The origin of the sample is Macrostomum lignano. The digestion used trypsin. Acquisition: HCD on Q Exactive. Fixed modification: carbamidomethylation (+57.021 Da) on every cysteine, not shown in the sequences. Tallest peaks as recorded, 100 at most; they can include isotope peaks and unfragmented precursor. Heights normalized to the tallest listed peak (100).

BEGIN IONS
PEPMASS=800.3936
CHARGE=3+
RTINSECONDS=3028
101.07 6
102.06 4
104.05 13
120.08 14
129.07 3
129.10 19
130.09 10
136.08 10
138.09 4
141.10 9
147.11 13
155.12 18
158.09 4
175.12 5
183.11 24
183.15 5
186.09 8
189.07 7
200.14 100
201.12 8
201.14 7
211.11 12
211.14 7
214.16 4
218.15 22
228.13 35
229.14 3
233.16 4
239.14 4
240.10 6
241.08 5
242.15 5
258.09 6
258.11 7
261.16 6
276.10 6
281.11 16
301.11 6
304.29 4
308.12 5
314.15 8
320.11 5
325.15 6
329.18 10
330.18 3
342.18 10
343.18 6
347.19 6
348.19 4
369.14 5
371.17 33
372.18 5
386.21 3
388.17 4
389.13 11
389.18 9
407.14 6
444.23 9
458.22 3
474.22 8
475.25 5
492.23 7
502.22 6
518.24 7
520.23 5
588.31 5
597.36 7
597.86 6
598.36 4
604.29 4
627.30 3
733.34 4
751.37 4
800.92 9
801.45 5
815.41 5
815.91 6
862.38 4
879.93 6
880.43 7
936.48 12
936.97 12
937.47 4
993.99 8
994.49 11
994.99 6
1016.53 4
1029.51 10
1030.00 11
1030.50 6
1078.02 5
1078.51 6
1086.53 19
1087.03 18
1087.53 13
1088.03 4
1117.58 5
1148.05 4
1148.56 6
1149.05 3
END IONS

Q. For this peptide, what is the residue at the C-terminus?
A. The residue is lysine (K).

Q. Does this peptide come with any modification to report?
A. Negative.

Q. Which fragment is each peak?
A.
m/z 101.07: Imm-Q
m/z 102.06: Imm-E
m/z 129.10: y1-H2O
m/z 130.09: y1-NH3
m/z 147.11: y1
m/z 158.09: int(NA-CO)
m/z 186.09: int(NA)
m/z 200.14: a2
m/z 201.12: y2-NH3
m/z 201.14: a2 isotope
m/z 211.11: b2-NH3
m/z 214.16: int(QL-CO)
m/z 218.15: y2
m/z 228.13: b2
m/z 229.14: b2 isotope
m/z 240.10: int(EQ-H2O)
m/z 242.15: int(QL)
m/z 258.11: int(EQ)
m/z 301.11: int(NAD)
m/z 325.15: b3-NH3
m/z 329.18: y3-H2O
m/z 330.18: y3-H2O isotope
m/z 342.18: b3
m/z 347.19: y3
m/z 372.18: int(LEE)
m/z 458.22: y4-NH3
m/z 475.25: y4
m/z 604.29: y5
m/z 733.34: y6
m/z 751.37: y12^2+
m/z 815.41: y13^2+
m/z 815.91: y13^2+ isotope
m/z 862.38: y7
m/z 879.93: y14^2+
m/z 880.43: y14^2+ isotope
m/z 936.48: y15^2+
m/z 936.97: y15^2+ isotope
m/z 937.47: y15^2+ 2nd isotope
m/z 993.99: y16^2+
m/z 994.49: y16^2+ isotope
m/z 994.99: y16^2+ 2nd isotope
m/z 1029.51: y17^2+
m/z 1030.00: y17^2+ isotope
m/z 1030.50: y17^2+ 2nd isotope
m/z 1078.02: y18-NH3^2+
m/z 1078.51: y18-NH3^2+ isotope
m/z 1086.53: y18^2+
m/z 1087.03: y18^2+ isotope
m/z 1087.53: y18^2+ 2nd isotope
m/z 1088.03: y18^2+ 3rd isotope

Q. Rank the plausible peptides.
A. NLNADLEQLREQLEEEQEAK
Estimated confidence: 99%

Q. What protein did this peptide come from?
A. Paramyosin (A0A1I8JI03), residues 1361 to 1380 (shared; other genes: 3).